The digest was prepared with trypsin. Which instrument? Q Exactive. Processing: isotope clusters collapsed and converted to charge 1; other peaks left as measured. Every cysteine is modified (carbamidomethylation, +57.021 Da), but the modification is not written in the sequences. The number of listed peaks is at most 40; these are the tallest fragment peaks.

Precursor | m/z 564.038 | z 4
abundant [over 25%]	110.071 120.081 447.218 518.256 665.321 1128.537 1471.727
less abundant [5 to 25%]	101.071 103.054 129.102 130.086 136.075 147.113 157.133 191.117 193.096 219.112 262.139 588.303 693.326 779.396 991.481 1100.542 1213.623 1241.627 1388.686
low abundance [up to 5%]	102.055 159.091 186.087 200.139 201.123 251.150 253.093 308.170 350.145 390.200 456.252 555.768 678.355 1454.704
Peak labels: 147.113 -> y1+ +K | 262.139 -> y2+ +D | 390.200 -> y3+ +Q | 447.218 -> y4+ +G | 518.256 -> y5+ +A | 665.321 -> y6+ +F | 678.355 -> b6+ | 779.396 -> b7+ +T | 991.481 -> b9+ +PD | 1128.537 -> b10+ +H | 1241.627 -> b11+ +L | 1388.686 -> b12+ +F | 129.102 -> y1-H2O+ | 130.086 -> y1-NH3+ | 555.768 -> b10-H2O++ | 1471.727 -> b13-H2O+ | 157.133 -> a2+ | 1100.542 -> a10+ | 1213.623 -> a11+ | 186.087 -> GQ internal | 191.117 -> FA-CO internal | 201.123 -> TV internal | 219.112 -> FA internal | 251.150 -> HL internal | 253.093 -> HD internal | 350.145 -> PDH internal | 101.071 -> Q immonium | 110.071 -> H immonium | 120.081 -> F immonium
Match: ALQHDLTPDHLFTVFAGQDK, probability 99%
Formula: C102H153N27O31
Monoisotopic mass: 2252.1226 Da
Share of listed intensity explained: 90%
Backbone bonds with an ion: 12 of 19
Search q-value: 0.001
Order not fixed by the main ion series: A1-L6, P8-D9, T13-V14